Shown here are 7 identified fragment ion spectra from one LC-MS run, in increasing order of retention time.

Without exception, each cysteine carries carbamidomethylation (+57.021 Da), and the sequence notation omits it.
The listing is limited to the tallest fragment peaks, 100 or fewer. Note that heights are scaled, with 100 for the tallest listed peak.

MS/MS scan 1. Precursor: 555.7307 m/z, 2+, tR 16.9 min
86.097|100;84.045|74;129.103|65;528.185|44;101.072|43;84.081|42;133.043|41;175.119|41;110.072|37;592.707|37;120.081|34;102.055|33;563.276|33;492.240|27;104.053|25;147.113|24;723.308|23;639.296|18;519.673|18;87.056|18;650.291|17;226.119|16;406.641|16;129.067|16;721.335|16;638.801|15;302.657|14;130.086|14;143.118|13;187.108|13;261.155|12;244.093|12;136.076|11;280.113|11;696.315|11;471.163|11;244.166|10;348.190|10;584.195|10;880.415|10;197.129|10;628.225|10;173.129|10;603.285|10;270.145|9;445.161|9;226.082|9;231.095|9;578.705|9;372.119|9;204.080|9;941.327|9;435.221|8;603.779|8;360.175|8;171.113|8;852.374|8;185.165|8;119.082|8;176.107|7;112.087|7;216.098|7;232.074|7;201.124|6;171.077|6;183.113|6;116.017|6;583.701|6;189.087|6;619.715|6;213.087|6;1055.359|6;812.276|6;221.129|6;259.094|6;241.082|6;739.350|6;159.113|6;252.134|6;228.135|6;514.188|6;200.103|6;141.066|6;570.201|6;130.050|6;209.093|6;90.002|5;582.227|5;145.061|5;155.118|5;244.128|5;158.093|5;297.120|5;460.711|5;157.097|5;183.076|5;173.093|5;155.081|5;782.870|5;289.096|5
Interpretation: EEMASCVER
Confidence: 90%
Bond coverage: 4 of 8 | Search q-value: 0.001 | Order taken from the database: S5-E8
Matched peaks: 175.119 y1 | 650.291 y5 | 721.335 y6 | 852.374 y7 | 259.094 b2 | 158.093 y1-NH3 | 241.082 b2-H2O | 372.119 b3-H2O | 102.055 a1 | 231.095 a2 | 84.045 E-H2O immonium | 104.053 M immonium | 112.087 R-NH3 immonium | 133.043 C(cam) immonium

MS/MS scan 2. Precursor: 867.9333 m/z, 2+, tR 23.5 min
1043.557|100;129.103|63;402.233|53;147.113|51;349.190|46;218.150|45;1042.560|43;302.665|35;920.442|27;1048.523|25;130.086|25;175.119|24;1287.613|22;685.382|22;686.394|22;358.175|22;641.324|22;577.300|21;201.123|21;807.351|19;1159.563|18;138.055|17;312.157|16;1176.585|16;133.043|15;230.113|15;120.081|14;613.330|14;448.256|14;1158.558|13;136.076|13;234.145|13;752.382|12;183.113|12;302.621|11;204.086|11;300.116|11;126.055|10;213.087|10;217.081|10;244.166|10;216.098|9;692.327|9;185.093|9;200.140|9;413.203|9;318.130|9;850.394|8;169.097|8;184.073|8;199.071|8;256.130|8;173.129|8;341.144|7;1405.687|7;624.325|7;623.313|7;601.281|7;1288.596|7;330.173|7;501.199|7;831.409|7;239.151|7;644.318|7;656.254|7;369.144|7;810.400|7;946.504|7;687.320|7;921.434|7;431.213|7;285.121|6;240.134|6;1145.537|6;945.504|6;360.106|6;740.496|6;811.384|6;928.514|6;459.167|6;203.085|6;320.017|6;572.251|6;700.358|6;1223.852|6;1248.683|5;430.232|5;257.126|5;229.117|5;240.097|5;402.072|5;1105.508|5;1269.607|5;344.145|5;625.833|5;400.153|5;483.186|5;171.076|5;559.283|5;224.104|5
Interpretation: LSETQQKLDDEVMAK
Confidence: 99%
Bond coverage: 14 of 14 | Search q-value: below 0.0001 | Order taken from the database: none
Matched peaks: 147.113 y1 | 218.150 y2 | 349.190 y3 | 448.256 y4 | 577.300 y5 | 692.327 y6 | 807.351 y7 | 920.442 y8 | 1048.523 y9 | 1176.585 y10 | 1405.687 y12 | 811.384 y14 2+ | 201.123 b2 | 431.213 b4 | 559.283 b5 | 687.320 b6 | 928.514 b8 | 1043.557 b9 | 1158.558 b10 | 1287.613 b11 | 644.318 b11 2+ | 129.103 y1-H2O | 130.086 y1-NH3 | 200.140 y2-H2O | 1159.563 y10-NH3 | 183.113 b2-H2O | 312.157 b3-H2O | 413.203 b4-H2O | 1269.607 b11-H2O | 173.129 a2 | 199.071 int SE-H2O | 203.085 int MA | 217.081 int SE | 229.117 int LD | 230.113 int TQ | 257.126 int QQ | 300.116 int SET-H2O | 318.130 int SET | 344.145 int LDD | 459.167 int DDEV

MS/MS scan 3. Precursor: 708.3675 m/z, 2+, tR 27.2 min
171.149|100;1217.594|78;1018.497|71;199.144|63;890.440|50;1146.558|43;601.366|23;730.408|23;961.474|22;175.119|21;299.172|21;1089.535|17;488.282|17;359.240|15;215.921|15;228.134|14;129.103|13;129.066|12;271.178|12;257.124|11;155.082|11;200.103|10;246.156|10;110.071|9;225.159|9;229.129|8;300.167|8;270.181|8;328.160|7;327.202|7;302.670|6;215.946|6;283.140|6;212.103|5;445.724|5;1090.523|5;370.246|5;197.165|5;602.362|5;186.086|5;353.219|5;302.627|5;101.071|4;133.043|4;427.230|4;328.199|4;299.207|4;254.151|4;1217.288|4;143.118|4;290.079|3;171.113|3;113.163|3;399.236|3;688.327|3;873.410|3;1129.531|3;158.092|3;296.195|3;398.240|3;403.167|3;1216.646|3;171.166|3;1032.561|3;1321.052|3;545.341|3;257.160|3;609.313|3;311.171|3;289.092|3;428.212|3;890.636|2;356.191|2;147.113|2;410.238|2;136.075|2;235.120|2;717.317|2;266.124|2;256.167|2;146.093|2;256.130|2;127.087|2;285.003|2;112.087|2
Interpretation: VVAGAGACEIELAR
Confidence: 99%
Bond coverage: 12 of 13 | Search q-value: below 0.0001 | Order taken from the database: none
Matched peaks: 175.119 y1 | 246.156 y2 | 359.240 y3 | 488.282 y4 | 601.366 y5 | 730.408 y6 | 890.440 y7 | 445.724 y7 2+ | 961.474 y8 | 1018.497 y9 | 1089.535 y10 | 1146.558 y11 | 1217.594 y12 | 199.144 b2 | 270.181 b3 | 327.202 b4 | 398.240 b5 | 158.092 y1-NH3 | 229.129 y2-NH3 | 873.410 y7-NH3 | 1129.531 y11-NH3 | 171.149 a2 | 299.207 a4 | 370.246 a5 | 101.071 int AG-CO | 129.066 int AG | 143.118 int VA-CO | 171.113 int VA | 186.086 int GAG | 200.103 int AGA | 228.134 int VAG | 257.124 int AGAG | 290.079 int CE | 299.172 int VAGA | 403.167 int CEI | 112.087 R-NH3 immonium | 133.043 C(cam) immonium

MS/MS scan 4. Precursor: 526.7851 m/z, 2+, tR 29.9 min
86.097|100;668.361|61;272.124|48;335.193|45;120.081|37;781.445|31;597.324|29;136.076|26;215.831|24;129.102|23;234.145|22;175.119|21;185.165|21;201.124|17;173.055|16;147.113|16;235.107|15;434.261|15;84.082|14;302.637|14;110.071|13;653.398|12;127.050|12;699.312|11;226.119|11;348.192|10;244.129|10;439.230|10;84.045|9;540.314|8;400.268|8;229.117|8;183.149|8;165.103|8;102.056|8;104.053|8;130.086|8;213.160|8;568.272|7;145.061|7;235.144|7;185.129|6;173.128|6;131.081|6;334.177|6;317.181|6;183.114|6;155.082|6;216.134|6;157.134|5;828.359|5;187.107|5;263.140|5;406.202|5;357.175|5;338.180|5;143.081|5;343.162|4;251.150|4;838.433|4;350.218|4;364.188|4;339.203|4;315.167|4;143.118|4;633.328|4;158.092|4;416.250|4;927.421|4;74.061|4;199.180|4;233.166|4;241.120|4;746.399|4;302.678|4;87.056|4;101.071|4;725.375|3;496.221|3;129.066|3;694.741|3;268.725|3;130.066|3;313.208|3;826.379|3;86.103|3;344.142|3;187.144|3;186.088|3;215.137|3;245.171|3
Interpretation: GDVLAYVTSK
Confidence: 99%
Bond coverage: 8 of 9 | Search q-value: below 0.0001 | Order taken from the database: G1-D2
Matched peaks: 147.113 y1 | 234.145 y2 | 335.193 y3 | 434.261 y4 | 597.324 y5 | 668.361 y6 | 781.445 y7 | 173.055 b2 | 272.124 b3 | 129.102 y1-H2O | 130.086 y1-NH3 | 216.134 y2-H2O | 317.181 y3-H2O | 416.250 y4-H2O | 145.061 a2 | 244.129 a3 | 157.134 int LA-CO | 173.128 int VT-CO | 183.114 int VT-H2O | 185.129 int LA | 185.165 int VL-CO | 201.124 int VT | 213.160 int VL | 235.107 int AY | 235.144 int YV-CO | 263.140 int YV | 334.177 int AYV | 348.192 int LAY | 364.188 int YVT | 74.061 T immonium | 84.082 K-NH3 immonium | 86.097 L/I immonium | 136.076 Y immonium
Probable co-eluting peptide: SGKGPIIVEMETYR (3+), giving 175.119 y1 | 338.180 y2 | 439.230 y3 | 540.314 b6 | 568.272 y4 | 653.398 b7 | 699.312 y5 | 828.359 y6 | 927.421 y7

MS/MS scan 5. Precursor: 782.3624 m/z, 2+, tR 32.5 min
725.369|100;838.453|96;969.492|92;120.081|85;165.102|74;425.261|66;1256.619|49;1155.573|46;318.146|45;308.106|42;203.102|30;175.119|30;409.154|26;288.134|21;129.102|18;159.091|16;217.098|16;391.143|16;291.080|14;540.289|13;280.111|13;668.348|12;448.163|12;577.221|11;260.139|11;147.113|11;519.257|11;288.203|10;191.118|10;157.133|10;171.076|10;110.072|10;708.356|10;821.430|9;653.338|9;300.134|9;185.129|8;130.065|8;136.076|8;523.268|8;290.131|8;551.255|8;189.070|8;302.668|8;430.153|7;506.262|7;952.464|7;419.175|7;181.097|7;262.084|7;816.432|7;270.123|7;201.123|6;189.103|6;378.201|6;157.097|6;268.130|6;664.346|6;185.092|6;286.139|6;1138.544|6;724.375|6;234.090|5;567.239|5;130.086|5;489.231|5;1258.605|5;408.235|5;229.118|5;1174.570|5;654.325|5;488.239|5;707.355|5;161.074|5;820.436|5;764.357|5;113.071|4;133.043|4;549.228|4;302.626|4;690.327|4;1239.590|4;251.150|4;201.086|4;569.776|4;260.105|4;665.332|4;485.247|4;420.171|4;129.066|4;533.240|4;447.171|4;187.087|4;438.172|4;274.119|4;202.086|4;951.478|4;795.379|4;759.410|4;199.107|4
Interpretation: FCTWMLGQDHIR
Confidence: 99%
Bond coverage: 10 of 11 | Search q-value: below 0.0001 | Order taken from the database: F1-C2
Matched peaks: 175.119 y1 | 288.203 y2 | 425.261 y3 | 540.289 y4 | 668.348 y5 | 725.369 y6 | 838.453 y7 | 969.492 y8 | 485.247 y8 2+ | 1155.573 y9 | 1256.619 y10 | 308.106 b2 | 409.154 b3 | 408.235 y3-NH3 | 523.268 y4-NH3 | 707.355 y6-H2O | 820.436 y7-H2O | 821.430 y7-NH3 | 951.478 y8-H2O | 952.464 y8-NH3 | 1138.544 y9-NH3 | 569.776 y9-NH3 2+ | 1239.590 y10-NH3 | 391.143 b3-H2O | 577.221 b4-H2O | 280.111 a2 | 234.090 int CT-CO | 251.150 int HI | 260.139 int TW-CO | 262.084 int CT | 270.123 int TW-H2O | 288.134 int TW | 419.175 int TWM | 430.153 int CTW-H2O | 438.172 int GQDH | 448.163 int CTW | 110.072 H immonium | 120.081 F immonium | 133.043 C(cam) immonium | 159.091 W immonium

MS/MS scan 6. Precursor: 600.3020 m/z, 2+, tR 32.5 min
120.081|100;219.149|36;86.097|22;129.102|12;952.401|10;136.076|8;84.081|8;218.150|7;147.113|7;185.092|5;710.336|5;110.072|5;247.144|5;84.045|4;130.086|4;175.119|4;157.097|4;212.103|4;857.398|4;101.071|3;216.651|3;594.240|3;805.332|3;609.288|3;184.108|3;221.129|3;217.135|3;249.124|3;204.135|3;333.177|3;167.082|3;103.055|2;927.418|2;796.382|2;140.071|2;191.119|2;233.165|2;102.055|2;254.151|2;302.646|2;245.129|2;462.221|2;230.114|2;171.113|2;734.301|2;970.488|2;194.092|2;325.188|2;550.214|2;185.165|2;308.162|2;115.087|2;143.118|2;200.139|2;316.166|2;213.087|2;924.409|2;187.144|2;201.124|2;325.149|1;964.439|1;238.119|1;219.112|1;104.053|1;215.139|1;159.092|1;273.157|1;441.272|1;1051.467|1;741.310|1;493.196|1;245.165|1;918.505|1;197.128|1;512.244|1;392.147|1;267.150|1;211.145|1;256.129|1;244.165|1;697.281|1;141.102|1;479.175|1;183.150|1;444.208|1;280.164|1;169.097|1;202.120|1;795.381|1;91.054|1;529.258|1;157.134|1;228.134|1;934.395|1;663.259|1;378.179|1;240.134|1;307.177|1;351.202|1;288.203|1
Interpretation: QTLFTFEDAK
Confidence: 99%
Bond coverage: 8 of 9 | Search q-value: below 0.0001 | Order taken from the database: Q1-T2
Matched peaks: 147.113 y1 | 218.150 y2 | 333.177 y3 | 462.221 y4 | 609.288 y5 | 710.336 y6 | 857.398 y7 | 970.488 y8 | 230.114 b2 | 129.102 y1-H2O | 130.086 y1-NH3 | 200.139 y2-H2O | 201.124 y2-NH3 | 444.208 y4-H2O | 212.103 b2-H2O | 213.087 b2-NH3 | 325.188 b3-H2O | 964.439 b8-H2O | 101.071 a1 | 202.120 a2 | 187.144 int TL-CO | 197.128 int TL-H2O | 215.139 int TL | 221.129 int FT-CO | 249.124 int FT | 392.147 int FED | 493.196 int TFED | 84.045 E-H2O immonium | 84.081 K-NH3 immonium | 86.097 L/I immonium | 102.055 E immonium | 120.081 F immonium

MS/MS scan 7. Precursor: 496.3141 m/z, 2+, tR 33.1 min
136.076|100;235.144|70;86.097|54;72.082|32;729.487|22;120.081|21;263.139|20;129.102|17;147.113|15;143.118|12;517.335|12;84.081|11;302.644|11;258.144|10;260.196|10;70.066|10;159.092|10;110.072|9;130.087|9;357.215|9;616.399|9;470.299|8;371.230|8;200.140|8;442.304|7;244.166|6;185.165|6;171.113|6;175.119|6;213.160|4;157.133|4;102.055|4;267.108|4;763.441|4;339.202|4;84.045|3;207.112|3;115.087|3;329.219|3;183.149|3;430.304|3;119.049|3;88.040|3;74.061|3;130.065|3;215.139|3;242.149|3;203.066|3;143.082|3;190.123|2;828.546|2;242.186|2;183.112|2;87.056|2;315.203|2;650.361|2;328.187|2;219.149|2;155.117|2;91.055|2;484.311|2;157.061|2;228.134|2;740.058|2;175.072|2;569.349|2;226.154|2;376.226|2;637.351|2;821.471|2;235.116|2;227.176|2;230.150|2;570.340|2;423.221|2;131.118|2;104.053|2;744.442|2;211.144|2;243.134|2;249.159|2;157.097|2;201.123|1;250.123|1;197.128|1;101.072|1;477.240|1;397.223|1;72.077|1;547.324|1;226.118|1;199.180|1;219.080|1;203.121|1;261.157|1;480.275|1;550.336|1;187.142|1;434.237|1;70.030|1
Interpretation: YVLVSGIIK
Confidence: 99%
Bond coverage: 7 of 8 | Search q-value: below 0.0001 | Order taken from the database: G6-I7
Matched peaks: 147.113 y1 | 260.196 y2 | 430.304 y4 | 517.335 y5 | 616.399 y6 | 729.487 y7 | 828.546 y8 | 263.139 b2 | 376.226 b3 | 129.102 y1-H2O | 130.087 y1-NH3 | 242.186 y2-H2O | 235.144 a2 | 143.118 int GI-CO | 171.113 int GI | 185.165 int VL-CO | 199.180 int II-CO | 213.160 int VL | 227.176 int II | 258.144 int SGI | 357.215 int LVSG | 371.230 int SGII | 72.082 V immonium | 84.081 K-NH3 immonium | 86.097 L/I immonium | 136.076 Y immonium

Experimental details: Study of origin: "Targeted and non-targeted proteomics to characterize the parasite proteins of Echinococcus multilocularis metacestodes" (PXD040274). Sample: Echinococcus multilocularis. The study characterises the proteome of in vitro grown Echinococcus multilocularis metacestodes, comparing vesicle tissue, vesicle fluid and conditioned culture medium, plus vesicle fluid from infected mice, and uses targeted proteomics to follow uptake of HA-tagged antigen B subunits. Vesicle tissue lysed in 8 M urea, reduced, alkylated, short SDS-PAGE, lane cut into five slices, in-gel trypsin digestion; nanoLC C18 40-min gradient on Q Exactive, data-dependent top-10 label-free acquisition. Conditions of this sample: material: metacestode vesicle tissue; method: nanoLC C18, Q Exactive, data-dependent label-free. Proteolysis: trypsin. These are HCD spectra.